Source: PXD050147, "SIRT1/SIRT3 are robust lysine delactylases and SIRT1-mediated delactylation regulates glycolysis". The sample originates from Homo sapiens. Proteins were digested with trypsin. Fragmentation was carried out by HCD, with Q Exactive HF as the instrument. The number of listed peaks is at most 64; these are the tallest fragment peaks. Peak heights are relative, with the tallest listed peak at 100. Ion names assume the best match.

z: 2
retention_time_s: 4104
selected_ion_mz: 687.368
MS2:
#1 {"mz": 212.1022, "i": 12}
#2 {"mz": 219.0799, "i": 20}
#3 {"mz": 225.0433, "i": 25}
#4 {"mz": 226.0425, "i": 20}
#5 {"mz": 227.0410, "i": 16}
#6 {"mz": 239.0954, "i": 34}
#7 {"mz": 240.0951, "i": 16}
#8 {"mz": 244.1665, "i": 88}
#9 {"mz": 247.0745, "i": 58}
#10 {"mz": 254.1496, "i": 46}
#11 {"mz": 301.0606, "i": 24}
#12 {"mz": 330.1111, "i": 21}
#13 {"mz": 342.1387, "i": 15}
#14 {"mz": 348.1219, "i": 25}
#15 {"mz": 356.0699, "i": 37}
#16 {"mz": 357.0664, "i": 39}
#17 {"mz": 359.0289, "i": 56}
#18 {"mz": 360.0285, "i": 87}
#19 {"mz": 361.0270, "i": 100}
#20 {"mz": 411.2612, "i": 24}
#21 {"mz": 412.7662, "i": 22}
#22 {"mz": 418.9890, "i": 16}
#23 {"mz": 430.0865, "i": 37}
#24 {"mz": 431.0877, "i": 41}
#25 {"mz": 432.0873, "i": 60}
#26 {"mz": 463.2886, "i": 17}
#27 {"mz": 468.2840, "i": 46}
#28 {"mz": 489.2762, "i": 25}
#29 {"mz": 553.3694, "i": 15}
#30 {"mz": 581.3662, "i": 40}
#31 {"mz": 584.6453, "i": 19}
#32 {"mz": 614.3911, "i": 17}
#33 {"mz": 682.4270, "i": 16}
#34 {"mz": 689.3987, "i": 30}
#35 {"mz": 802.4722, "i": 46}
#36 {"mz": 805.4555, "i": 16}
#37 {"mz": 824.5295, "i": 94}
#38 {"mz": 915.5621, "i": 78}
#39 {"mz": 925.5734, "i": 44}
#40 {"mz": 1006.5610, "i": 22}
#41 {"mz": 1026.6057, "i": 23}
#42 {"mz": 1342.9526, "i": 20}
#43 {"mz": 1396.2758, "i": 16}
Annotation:
a2 219.08
y2 244.17
b2 247.07
b3-H2O 330.11
b3 348.12
internal PLK[+72.0211] 411.26
y7++ 412.77
y8++ 463.29
internal PLK[+72.0211]G 468.28
internal PLK[+72.0211]GI 581.37
y5 614.39
y7 824.53
y8 925.57
y9 1026.61
Possible sequences:
* MDTTTPLK[+72.0211]GIPK | 90%
PTMs: lactylation on K8; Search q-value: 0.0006; Protein match: Negative elongation factor A (NELFA, Q9H3P2); Protein positions: 208-219; Taxon: Homo sapiens; Precursor neutral mass: 1372.721 Da; Order not shown by the fragments: M1-D2, P6-L7, K8-I10, P11-K12